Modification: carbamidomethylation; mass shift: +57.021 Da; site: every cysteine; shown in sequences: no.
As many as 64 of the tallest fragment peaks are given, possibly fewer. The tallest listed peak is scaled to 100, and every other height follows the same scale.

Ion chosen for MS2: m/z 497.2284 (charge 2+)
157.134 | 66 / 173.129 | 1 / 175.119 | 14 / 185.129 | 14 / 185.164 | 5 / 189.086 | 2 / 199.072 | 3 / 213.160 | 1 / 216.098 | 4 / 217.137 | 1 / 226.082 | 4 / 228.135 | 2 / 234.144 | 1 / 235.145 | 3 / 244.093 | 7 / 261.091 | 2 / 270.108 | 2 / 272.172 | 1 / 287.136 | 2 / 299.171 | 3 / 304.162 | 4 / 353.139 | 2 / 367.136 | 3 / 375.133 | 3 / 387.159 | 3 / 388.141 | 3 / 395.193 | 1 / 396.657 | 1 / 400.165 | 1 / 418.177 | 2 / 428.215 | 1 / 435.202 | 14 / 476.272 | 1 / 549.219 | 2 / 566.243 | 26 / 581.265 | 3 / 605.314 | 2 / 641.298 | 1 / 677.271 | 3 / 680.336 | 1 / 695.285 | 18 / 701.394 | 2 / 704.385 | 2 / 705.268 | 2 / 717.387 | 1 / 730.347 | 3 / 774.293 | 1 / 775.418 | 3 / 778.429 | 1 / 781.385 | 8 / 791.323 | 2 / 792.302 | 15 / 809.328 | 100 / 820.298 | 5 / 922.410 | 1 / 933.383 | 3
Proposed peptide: AINEMMER, probability 0.99
PTMs: none | Formula: C39H68N12O14S2 | Backbone bonds with an ion: 7 of 7 | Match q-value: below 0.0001 | Source protein: nicotinamidase (pncA, O67117) | Residues: 176-183 | Protein's organism: Aquifex aeolicus | Precursor neutral mass: 992.442 Da | Order taken from the database: none
Explained peaks:
175.119: y_1
304.162: y_2
435.202: y_3
566.243: y_4
695.285: y_5
809.328: y_6
922.410: y_7
185.129: b_2
299.171: b_3
428.215: b_4
287.136: y_2-NH3
418.177: y_3-NH3
549.219: y_4-NH3
677.271: y_5-H2O
791.323: y_6-H2O
792.302: y_6-NH3
396.657: y_6-NH3^2
157.134: a_2
216.098: int(NE-CO)
226.082: int(NE-H2O)
228.135: int(IN)
244.093: int(NE)
261.091: int(EM)
375.133: int(NEM)
Looks chimeric with: DTAVEELSK/2 at m/z 496.25, with y_2 234.144, y_4 476.272, y_5 605.314, y_6 704.385, y_7 775.418

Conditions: The sample analysed here came from Aquifex aeolicus. Sample conditions: strain: VF5; material: cells; medium: SME mineral medium with thiosulfate under H2/CO2; time: late exponential phase; extract: total protein extract (5% SDS), S-Trap digestion. Digestion enzyme: trypsin. The spectra come from Q Exactive, and fragmentation was by HCD.